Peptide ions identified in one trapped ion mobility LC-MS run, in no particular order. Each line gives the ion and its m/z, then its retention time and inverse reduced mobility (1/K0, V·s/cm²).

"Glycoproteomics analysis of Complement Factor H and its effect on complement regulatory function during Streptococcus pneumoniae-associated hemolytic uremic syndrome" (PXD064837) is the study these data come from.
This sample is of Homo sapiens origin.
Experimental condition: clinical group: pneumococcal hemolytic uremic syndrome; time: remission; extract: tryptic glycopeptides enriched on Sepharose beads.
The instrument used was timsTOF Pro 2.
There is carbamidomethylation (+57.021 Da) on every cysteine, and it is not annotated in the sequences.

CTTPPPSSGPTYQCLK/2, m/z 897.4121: 9.4 min, 1/K0 1.055
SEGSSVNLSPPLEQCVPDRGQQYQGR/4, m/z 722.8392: 12.3 min, 1/K0 0.957
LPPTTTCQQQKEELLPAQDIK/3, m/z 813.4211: 12.2 min, 1/K0 0.929
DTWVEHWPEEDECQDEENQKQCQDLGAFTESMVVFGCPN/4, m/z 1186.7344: 18.9 min, 1/K0 0.991
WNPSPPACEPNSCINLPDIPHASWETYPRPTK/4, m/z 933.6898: 16.0 min, 1/K0 0.954
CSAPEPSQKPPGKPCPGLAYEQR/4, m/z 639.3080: 8.9 min, 1/K0 0.882
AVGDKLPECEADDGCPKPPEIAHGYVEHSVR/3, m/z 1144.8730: 11.1 min, 1/K0 0.998
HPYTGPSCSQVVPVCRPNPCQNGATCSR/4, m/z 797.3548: 9.8 min, 1/K0 0.875
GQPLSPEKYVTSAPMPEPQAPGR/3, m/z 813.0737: 13.1 min, 1/K0 0.920
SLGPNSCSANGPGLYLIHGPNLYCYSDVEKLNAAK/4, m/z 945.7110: 16.8 min, 1/K0 1.064
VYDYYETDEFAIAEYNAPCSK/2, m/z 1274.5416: 15.6 min, 1/K0 1.205
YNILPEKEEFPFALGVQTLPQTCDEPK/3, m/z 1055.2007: 18.9 min, 1/K0 1.037
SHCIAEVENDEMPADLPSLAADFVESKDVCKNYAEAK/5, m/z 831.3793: 18.0 min, 1/K0 1.047